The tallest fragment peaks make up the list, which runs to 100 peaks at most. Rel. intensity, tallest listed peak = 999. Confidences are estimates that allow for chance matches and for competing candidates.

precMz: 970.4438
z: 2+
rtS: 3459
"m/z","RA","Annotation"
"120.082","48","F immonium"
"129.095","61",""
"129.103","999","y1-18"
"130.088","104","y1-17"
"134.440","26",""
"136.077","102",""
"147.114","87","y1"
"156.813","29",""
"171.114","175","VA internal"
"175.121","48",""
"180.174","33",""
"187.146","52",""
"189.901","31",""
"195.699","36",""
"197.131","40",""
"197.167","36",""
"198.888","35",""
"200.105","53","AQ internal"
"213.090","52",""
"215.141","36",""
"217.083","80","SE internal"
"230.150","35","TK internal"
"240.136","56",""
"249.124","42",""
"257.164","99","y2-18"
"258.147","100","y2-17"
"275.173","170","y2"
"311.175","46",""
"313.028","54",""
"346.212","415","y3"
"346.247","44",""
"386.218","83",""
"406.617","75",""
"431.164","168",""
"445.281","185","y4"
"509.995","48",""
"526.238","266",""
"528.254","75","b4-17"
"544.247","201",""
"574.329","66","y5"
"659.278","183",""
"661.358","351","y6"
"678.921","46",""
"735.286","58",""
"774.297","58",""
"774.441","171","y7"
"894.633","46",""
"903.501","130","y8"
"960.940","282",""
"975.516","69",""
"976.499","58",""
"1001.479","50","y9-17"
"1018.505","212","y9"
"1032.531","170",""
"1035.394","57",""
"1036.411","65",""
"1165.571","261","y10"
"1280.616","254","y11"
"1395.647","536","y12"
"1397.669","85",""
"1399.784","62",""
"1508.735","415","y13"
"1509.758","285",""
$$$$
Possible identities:
1. (+42.01)-C(+57.02)TKLDDFDELSEVAQK - probable
Mods: acetylation on the N-terminus and carbamidomethylation on C1
Theoretical neutral mass: 1938.8881 Da
Precursor mass error: -7.7 ppm
Share of listed intensity explained: 61%
Protein: Carboxypeptidase A2 (CPA2, P48052)
Location: 320-335
Measured neutral mass: 1938.873 Da
Order not shown by the fragments: C1-K3

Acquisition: organism=Homo sapiens. Cleaved with trypsin. Note that fragmentation was by HCD.